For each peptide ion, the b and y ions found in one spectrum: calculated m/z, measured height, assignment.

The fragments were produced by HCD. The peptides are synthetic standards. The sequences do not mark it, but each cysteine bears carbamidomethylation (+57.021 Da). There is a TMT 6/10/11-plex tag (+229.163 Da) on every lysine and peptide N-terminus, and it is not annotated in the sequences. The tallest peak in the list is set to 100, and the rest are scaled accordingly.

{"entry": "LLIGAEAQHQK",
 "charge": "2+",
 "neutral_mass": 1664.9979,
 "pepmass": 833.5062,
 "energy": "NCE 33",
 "mz_values": [343.254, 376.276, 456.338, 504.334, 569.422, 626.444, 641.393, 662.383, 697.481, 769.452, 826.524, 840.489, 897.561, 969.531, 1025.619, 1040.569, 1097.590, 1162.678, 1210.674, 1290.737, 1323.758],
 "intensity_values": [82, 100, 96, 62, 71, 18, 55, 12, 25, 23, 43, 42, 26, 22, 44, 16, 76, 24, 39, 15, 32],
 "ion": ["b1", "y1", "b2", "y2", "b3", "b4", "y3", "y10(2+)", "b5", "y4", "b6", "y5", "b7", "y6", "b8", "y7", "y8", "b9", "y9", "b10", "y10"]}

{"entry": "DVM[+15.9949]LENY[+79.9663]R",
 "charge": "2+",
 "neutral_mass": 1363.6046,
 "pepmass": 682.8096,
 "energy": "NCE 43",
 "mz_values": [175.119, 345.197, 418.149, 444.266, 532.192, 591.301, 661.234, 704.385, 774.318, 833.428, 947.471],
 "intensity_values": [44, 100, 13, 43, 32, 13, 6, 4, 13, 4, 1],
 "ion": ["y1", "b1", "y2", "b2", "y3", "b3", "y4", "b4", "y5", "b5", "b6"]}

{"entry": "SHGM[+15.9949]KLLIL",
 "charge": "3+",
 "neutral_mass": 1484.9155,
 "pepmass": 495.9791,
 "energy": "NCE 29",
 "mz_values": [132.102, 227.634, 245.186, 256.145, 329.663, 454.261, 508.292, 564.834, 621.376, 677.918],
 "intensity_values": [5, 11, 26, 11, 21, 21, 21, 53, 100, 16],
 "ion": ["y1", "b2(2+)", "y2", "b3(2+)", "b4(2+)", "b2", "b5(2+)", "b6(2+)", "b7(2+)", "b8(2+)"]}

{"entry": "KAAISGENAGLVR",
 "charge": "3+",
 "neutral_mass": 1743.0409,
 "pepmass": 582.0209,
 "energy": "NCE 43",
 "mz_values": [175.119, 274.187, 294.218, 329.736, 365.255, 387.271, 421.797, 444.293, 465.313, 493.824, 515.330, 558.345, 587.428, 615.366, 629.373, 650.885, 658.465, 679.396, 729.502, 758.416, 815.437, 842.586, 902.469, 929.618, 986.640, 1015.553, 1086.590, 1115.682, 1157.627, 1229.725, 1357.784],
 "intensity_values": [100, 11, 37, 51, 62, 3, 25, 14, 24, 28, 15, 61, 17, 61, 21, 9, 14, 9, 15, 5, 12, 6, 27, 2, 3, 8, 9, 4, 13, 1, 3],
 "ion": ["y1", "y2", "b1(2+)", "b2(2+)", "b3(2+)", "y3", "b4(2+)", "y4", "b5(2+)", "b6(2+)", "y5", "b7(2+)", "b1", "b8(2+)", "y6", "b9(2+)", "b2", "b10(2+)", "b3", "y7", "y8", "b4", "y9", "b5", "b6", "y10", "y11", "b7", "y12", "b8", "b10"]}

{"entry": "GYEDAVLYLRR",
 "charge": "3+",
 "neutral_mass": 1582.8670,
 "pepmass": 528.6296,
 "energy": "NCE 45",
 "mz_values": [166.114, 175.119, 222.656, 287.192, 304.187, 331.220, 360.729, 410.264, 444.304, 445.782, 450.255, 579.298, 607.367, 694.325, 720.452, 765.362, 864.430, 890.557, 977.514],
 "intensity_values": [1, 55, 1, 10, 2, 2, 2, 6, 3, 8, 17, 20, 5, 100, 6, 27, 6, 1, 3],
 "ion": ["y2(2+)", "y1", "y3(2+)", "b1", "y4(2+)", "y2", "y5(2+)", "y6(2+)", "y3", "y7(2+)", "b2", "b3", "y4", "b4", "y5", "b5", "b6", "y7", "b7"]}

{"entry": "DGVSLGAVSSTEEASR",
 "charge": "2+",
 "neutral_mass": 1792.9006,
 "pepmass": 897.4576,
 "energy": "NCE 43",
 "mz_values": [175.119, 262.151, 333.188, 345.197, 402.219, 462.231, 501.287, 588.319, 591.273, 692.321, 701.403, 758.425, 779.353, 829.462, 866.385, 928.530, 965.453, 1015.562, 1036.491, 1093.512, 1102.594, 1206.596, 1293.628, 1332.684, 1392.697, 1449.718, 1461.727, 1619.796],
 "intensity_values": [70, 15, 55, 100, 86, 42, 64, 63, 9, 7, 23, 55, 8, 60, 13, 17, 8, 7, 5, 22, 2, 8, 15, 2, 2, 24, 1, 2],
 "ion": ["y1", "y2", "y3", "b1", "b2", "y4", "b3", "b4", "y5", "y6", "b5", "b6", "y7", "b7", "y8", "b8", "y9", "b9", "y10", "y11", "b10", "y12", "y13", "b12", "y14", "y15", "b13", "b15"]}

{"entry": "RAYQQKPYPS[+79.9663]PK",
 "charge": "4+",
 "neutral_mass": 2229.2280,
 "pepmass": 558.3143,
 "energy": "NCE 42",
 "mz_values": [193.639, 237.168, 310.690, 369.193, 374.719, 376.276, 386.271, 411.920, 438.748, 444.271, 457.308, 473.328, 498.626, 530.977, 617.377, 620.372, 665.903, 747.435, 748.430, 876.489],
 "intensity_values": [7, 10, 4, 4, 9, 45, 13, 37, 17, 22, 2, 100, 38, 4, 30, 7, 5, 17, 12, 11],
 "ion": ["b1(2+)", "y2(2+)", "b3(2+)", "y4(2+)", "b4(2+)", "y1", "b1", "b6(3+)", "b5(2+)", "b7(3+)", "b2", "y2", "b8(3+)", "b9(3+)", "b6(2+)", "b3", "b7(2+)", "b8(2+)", "b4", "b5"]}

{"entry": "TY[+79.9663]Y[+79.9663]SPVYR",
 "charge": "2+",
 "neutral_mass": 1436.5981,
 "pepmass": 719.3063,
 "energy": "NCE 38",
 "mz_values": [175.119, 331.218, 338.182, 437.251, 534.303, 574.248, 621.336, 817.277, 864.365, 904.309, 1001.362, 1100.430, 1107.395, 1263.494],
 "intensity_values": [100, 19, 89, 5, 33, 12, 12, 9, 4, 28, 2, 19, 5, 9],
 "ion": ["y1", "b1", "y2", "y3", "y4", "b2", "y5", "b3", "y6", "b4", "b5", "b6", "y7", "b7"]}

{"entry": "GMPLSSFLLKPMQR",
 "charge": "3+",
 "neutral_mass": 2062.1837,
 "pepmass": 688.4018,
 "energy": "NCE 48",
 "mz_values": [175.119, 287.192, 303.178, 418.232, 434.218, 444.768, 501.310, 515.285, 531.271, 557.852, 628.369, 715.401, 718.418, 802.433, 823.487, 888.529, 949.501, 1001.613, 1062.586, 1114.697, 1175.670, 1261.765, 1348.797, 1435.829, 1548.913],
 "intensity_values": [35, 75, 8, 100, 3, 1, 1, 7, 47, 1, 20, 18, 2, 23, 3, 7, 10, 8, 7, 5, 2, 3, 3, 4, 2],
 "ion": ["y1", "b1", "y2", "b2", "y3", "y5(2+)", "y6(2+)", "b3", "y4", "y7(2+)", "b4", "b5", "y10(2+)", "b6", "y12(2+)", "y5", "b7", "y6", "b8", "y7", "b9", "y8", "y9", "y10", "y11"]}